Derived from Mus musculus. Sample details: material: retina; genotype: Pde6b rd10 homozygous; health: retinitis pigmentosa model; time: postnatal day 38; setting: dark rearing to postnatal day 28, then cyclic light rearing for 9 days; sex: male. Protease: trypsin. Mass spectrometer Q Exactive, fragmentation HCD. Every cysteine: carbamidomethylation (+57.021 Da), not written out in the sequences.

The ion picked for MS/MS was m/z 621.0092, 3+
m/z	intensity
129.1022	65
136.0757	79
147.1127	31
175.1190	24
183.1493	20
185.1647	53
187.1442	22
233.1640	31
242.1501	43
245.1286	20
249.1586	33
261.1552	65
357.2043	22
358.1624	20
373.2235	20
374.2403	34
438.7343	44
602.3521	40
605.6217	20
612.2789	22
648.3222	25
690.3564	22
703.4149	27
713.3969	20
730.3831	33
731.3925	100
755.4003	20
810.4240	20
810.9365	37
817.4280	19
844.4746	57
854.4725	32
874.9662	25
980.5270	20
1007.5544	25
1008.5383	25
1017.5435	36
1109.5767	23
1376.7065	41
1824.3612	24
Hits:
#1 IPFKPDGVYIEEVLNK | 99%
Explained intensity: 51%; Cleavages seen: 8 of 15; Protein match: Opioid growth factor receptor-like protein 1 (Ogfrl1, Q8VE52); Protein's organism: Mus musculus
Explained peaks:
y(6)	731.3925
Imm-Y	136.0757
y(1)-18	129.1022
y(2)	261.1552
y(7)	844.4746
y(5)	602.3521
b(9)	1017.5435
y(3)	374.2403
b(8)	854.4725
y(1)	147.1127
y(8)	1007.5544
b(7)	755.4003
int PFK	373.2235
int PF	245.1286
int EEV	358.1624
a(2)	183.1493
y(14)-17^2	817.4280